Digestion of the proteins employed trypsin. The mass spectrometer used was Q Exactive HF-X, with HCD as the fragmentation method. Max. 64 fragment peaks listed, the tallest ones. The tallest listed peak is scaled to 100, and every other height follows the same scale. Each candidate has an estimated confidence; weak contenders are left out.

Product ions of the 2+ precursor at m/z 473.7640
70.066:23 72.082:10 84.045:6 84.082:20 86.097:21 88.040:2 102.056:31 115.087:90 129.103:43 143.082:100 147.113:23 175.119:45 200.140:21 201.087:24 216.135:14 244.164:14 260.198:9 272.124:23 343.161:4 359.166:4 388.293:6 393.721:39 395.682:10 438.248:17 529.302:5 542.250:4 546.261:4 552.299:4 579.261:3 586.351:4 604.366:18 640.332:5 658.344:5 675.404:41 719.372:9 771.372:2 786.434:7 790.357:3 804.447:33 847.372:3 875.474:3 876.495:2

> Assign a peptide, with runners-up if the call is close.
AAEAESKLK (very strong, 99%)

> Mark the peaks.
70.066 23 n/a
72.082 10 n/a
84.045 6 immonium E-H2O
84.082 20 immonium K-NH3
86.097 21 immonium L/I
88.040 2 n/a
102.056 31 immonium E
115.087 90 a2
129.103 43 y1-H2O
143.082 100 b2
147.113 23 y1
175.119 45 n/a
200.140 21 n/a
201.087 24 int. AE
216.135 14 int. SK
244.164 14 n/a
260.198 9 y2
272.124 23 b3
343.161 4 b4
359.166 4 n/a
388.293 6 y3
393.721 39 y7-H2O++
395.682 10 n/a
438.248 17 y8++
529.302 5 n/a
542.250 4 n/a
546.261 4 n/a
552.299 4 n/a
579.261 3 n/a
586.351 4 y5-H2O
604.366 18 y5
640.332 5 n/a
658.344 5 n/a
675.404 41 y6
719.372 9 n/a
771.372 2 n/a
786.434 7 y7-H2O
790.357 3 n/a
804.447 33 y7
847.372 3 n/a
875.474 3 n/a
876.495 2 n/a